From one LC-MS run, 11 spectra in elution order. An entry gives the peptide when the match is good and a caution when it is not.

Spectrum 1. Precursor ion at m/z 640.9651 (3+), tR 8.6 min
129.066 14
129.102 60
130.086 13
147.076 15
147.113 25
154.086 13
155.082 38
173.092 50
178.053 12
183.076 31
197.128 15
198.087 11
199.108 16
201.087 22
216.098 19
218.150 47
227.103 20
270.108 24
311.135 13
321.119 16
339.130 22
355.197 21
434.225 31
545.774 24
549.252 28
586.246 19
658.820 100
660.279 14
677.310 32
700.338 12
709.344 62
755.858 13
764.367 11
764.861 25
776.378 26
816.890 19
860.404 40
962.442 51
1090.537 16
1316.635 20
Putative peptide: EASSQTPEKGEVQDSEAK as its M+1 isotope (prob. 0.99)
PTMs: none; Calculated monoisotopic mass: 1918.8756 Da; Matched intensity: 84%
What each peak is:
mz,ion
658.820,y12^2
709.344,y13^2
129.102,y1-H2O
962.442,y9
173.092,a2
218.150,y2
860.404,y16^2
677.310,y6
434.225,y4
183.076,b2-H2O
549.252,y5
776.378,y7
147.113,y1
764.861,y14-NH3^2
545.774,y10^2
270.108,b3-H2O
201.087,b2
355.197,PEK internal
227.103,PE internal
1316.635,y12
586.246,b6-H2O
216.098,SQ internal
816.890,y15^2
1090.537,y10
199.108,TP internal
660.279,y6-NH3
130.086,y1-NH3
700.338,y13-H2O^2
198.087,SQ-H2O internal
764.367,y14-H2O^2

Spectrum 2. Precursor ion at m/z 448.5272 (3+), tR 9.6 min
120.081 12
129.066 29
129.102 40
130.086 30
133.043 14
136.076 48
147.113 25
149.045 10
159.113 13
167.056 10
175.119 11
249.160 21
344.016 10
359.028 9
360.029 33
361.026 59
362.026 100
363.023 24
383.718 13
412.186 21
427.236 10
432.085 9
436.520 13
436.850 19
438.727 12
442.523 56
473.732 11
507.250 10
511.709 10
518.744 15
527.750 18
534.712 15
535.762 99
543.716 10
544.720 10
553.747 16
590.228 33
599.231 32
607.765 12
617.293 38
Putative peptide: EC(cam)C(cam)EKPLLEK and a calcium ion in place of two protons (+37.947 Da), position not fixed by the fragments (prob. 0.40)
What each peak is:
mz,ion
442.523,precursor-H2O^3
129.102,y1-H2O
590.228,b9-H2O^2
599.231,b9^2
130.086,y1-NH3
147.113,y1
527.750,y8^2
534.712,b8^2
518.744,y8-H2O^2
133.043,C(cam) immonium
438.727,y7-H2O^2
607.765,y9^2

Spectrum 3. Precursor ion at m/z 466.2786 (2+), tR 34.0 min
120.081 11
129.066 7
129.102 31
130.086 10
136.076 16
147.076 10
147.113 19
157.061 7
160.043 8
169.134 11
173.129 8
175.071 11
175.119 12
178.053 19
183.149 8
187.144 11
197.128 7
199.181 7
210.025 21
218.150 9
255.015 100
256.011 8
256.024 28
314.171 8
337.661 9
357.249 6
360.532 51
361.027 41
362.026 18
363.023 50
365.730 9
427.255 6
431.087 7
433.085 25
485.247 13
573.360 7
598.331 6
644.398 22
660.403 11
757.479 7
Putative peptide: SSLAELIAK (prob. 0.99)
PTMs: none; Calculated monoisotopic mass: 930.5386 Da; Matched intensity: 20%
What each peak is:
mz,ion
129.102,y1-H2O
644.398,y6
147.113,y1
175.071,b2
147.076,a2
130.086,y1-NH3
218.150,y2
757.479,y7
157.061,b2-H2O
573.360,y5

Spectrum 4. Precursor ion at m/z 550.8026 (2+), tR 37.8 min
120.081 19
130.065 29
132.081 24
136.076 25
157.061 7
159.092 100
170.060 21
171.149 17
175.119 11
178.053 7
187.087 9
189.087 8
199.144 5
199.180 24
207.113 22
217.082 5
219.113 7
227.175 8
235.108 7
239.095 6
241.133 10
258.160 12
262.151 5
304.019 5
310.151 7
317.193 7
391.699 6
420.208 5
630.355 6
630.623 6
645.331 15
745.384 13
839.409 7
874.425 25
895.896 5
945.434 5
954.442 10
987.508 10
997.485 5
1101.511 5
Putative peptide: ILEDLDNIR (prob. 0.99)
PTMs: none; Calculated monoisotopic mass: 1099.5873 Da; Matched intensity: 18%
What each peak is:
mz,ion
874.425,y7
199.180,a2
745.384,y6
175.119,y1
987.508,y8
227.175,b2
630.355,y5

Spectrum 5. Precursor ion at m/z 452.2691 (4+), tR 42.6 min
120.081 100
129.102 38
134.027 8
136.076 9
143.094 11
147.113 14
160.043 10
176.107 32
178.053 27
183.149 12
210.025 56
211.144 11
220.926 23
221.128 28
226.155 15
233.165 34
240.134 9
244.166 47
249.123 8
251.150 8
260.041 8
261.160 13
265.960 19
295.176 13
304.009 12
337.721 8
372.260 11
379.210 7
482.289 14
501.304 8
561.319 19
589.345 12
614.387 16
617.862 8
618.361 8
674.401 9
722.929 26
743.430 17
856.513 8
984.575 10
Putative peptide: IFTPLLHQIELEKPK (prob. 0.99)
PTMs: none; Calculated monoisotopic mass: 1805.0451 Da; Matched intensity: 67%
What each peak is:
mz,ion
120.081,F immonium
244.166,y2
129.102,y1-H2O
233.165,a2
221.128,FT-CO internal
722.929,y12^2
561.319,y9^2
743.430,y6
614.387,y5
226.155,y2-H2O
147.113,y1
482.289,y12^3
261.160,b2
589.345,PLLHQ internal
183.149,PL-CO internal
372.260,y3
211.144,PL internal
984.575,y8
674.401,y11^2
618.361,y10^2 M+1
617.862,y10^2
856.513,y7
249.123,FT internal
501.304,y4
251.150,LH internal
379.210,LHQ internal

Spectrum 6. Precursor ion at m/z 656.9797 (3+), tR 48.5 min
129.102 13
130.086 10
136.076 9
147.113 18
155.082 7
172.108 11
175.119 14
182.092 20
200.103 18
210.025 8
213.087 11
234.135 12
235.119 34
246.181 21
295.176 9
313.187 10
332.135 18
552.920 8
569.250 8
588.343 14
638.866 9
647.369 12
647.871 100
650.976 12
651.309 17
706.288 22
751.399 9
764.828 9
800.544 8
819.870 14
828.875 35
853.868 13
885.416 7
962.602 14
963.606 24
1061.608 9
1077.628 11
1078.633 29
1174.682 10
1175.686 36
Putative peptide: QAIPLDENEGIYVQDVK and a calcium ion in place of two protons (+37.947 Da), position not fixed by the fragments (prob. 0.40)
What each peak is:
mz,ion
828.875,y14^2
246.181,y2
182.092,b2-H2O
200.103,b2
147.113,y1
651.309,precursor-NH3^3
819.870,y14-H2O^2
129.102,y1-H2O
650.976,precursor-H2O^3
172.108,a2
130.086,y1-NH3
313.187,b3
295.176,b3-H2O
751.399,y6
136.076,Y immonium
552.920,y14^3
885.416,y15^2

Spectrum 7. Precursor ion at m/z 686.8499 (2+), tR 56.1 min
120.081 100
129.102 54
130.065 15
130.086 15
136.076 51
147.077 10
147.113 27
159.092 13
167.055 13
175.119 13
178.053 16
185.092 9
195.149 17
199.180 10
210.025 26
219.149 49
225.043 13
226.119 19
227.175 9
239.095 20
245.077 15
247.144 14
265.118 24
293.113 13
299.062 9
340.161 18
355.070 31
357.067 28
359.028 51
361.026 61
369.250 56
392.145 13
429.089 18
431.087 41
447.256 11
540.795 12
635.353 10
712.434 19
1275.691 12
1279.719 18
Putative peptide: none found

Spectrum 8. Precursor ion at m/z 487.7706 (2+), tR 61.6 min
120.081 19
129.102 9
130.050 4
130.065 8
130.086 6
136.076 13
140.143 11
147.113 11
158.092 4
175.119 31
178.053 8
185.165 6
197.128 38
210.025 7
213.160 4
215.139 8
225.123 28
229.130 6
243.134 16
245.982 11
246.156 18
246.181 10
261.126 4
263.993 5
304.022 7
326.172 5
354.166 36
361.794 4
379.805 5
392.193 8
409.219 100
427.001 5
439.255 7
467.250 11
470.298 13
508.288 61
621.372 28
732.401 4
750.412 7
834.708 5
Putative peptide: ELE(-h2o)LVYAR (prob. 0.65); alternatively E(-h2o)LELVYAR (prob. 0.20)
Localization is not certain.
What each peak is for the first candidate:
mz,ion
409.219,y3
508.288,y4
354.166,b3
175.119,y1
621.372,y5
225.123,b2-H2O
246.156,y2
243.134,b2
136.076,Y immonium
467.250,b4
215.139,a2
392.193,y3-NH3
439.255,a4
229.130,y2-NH3
185.165,LV-CO internal
326.172,a3
732.401,y6
158.092,y1-NH3
213.160,LV internal

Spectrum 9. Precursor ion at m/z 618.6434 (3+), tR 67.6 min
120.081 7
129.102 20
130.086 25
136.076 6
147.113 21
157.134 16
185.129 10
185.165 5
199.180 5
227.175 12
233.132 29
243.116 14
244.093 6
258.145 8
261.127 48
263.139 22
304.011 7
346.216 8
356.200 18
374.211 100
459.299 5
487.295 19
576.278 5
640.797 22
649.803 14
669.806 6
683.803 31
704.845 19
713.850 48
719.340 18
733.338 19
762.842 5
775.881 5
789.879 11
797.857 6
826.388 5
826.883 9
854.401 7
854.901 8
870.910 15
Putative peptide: LAQDPFPLYPGEVLEK with a potassium ion in place of a proton (+37.956 Da); the site is not settled (prob. 0.40)
What each peak is:
mz,ion
374.211,PLY internal
713.850,y12^2
130.086,y1-NH3
147.113,y1
129.102,y1-H2O
704.845,y12-H2O^2
157.134,a2
870.910,y15^2
185.129,b2
826.883,y14-NH3^2
258.145,y2-H2O
120.081,F immonium
136.076,Y immonium
826.388,y14-H2O^2
762.842,y13-NH3^2

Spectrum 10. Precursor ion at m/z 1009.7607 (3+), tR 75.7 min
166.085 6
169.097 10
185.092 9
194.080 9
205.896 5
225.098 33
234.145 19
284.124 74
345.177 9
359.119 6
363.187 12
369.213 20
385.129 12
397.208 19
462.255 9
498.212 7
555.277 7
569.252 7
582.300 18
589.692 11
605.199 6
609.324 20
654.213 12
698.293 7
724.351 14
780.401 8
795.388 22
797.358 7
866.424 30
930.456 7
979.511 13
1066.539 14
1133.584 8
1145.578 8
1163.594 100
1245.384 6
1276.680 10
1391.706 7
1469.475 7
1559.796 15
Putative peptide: SHC(cam)IAEVENDEMPADLPSLAADFVESK with an iron(III) ion in place of three protons (+52.911 Da); the site is not settled (prob. 0.90)
What each peak is:
mz,ion
1163.594,y11
284.124,PAD internal
225.098,b2
866.424,y8
795.388,y7
609.324,y5
369.213,PSLA internal
234.145,y2
397.208,PADL internal
582.300,y11^2
1559.796,y15
1066.539,y10
724.351,y6
979.511,y9
363.187,y3
385.129,b3
169.097,PA internal
1276.680,y12
462.255,y4
185.092,PS internal
345.177,y3-H2O
780.401,y15^2
1145.578,y11-H2O
1391.706,y13
698.293,b6
569.252,b5
498.212,b4
555.277,PSLAAD internal
797.358,b7

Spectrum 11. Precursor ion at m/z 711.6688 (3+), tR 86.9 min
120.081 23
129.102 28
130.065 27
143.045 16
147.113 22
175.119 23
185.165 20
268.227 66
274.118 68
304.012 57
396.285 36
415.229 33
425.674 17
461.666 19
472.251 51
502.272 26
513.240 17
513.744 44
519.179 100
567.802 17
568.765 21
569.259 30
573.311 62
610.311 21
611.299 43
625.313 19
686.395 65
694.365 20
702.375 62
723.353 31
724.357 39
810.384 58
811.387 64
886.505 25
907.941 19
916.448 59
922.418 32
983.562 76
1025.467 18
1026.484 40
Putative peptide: DWPELQDDIPSILAQAQR + a calcium ion in place of two protons (+37.947 Da) (site open) (prob. 0.40)
What each peak is:
mz,ion
983.562,y9
274.118,a2
686.395,y6
573.311,y5
916.448,y16^2
611.299,y16^3
502.272,y4
886.505,y8
175.119,y1
907.941,y16-NH3^2
625.313,y11^2

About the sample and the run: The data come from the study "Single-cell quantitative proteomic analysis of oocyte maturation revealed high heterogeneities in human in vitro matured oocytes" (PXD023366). The sample comes from Homo sapiens. Digestion protease: trypsin. Acquisition details: instrument Q Exactive HF, fragmentation HCD.